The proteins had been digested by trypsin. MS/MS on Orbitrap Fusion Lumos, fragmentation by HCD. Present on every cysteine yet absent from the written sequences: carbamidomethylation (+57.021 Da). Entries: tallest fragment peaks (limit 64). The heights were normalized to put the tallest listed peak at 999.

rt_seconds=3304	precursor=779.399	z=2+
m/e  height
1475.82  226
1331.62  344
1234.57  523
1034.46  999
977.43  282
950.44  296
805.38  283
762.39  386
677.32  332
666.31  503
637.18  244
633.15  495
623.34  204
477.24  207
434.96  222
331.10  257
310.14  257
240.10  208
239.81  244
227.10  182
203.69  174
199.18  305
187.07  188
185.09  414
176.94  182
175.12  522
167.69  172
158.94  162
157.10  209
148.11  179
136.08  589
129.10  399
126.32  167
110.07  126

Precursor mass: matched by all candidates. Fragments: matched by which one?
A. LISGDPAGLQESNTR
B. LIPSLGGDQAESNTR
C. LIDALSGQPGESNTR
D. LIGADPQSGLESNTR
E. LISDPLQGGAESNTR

B, i.e. LIPSLGGDQAESNTR. Compare the matched b and y ions: 4 for A, 9 for B, 4 for C, 4 for D and 5 for E.

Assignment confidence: confident
Assigned peaks: PS-CO internal 157.10, y1 175.12, PS internal 185.09, a2 199.18, y4 477.24, y13²⁺ 666.31, y6 677.32, y7 805.38, y9 977.43, y10 1034.46, y12 1234.57, y13 1331.62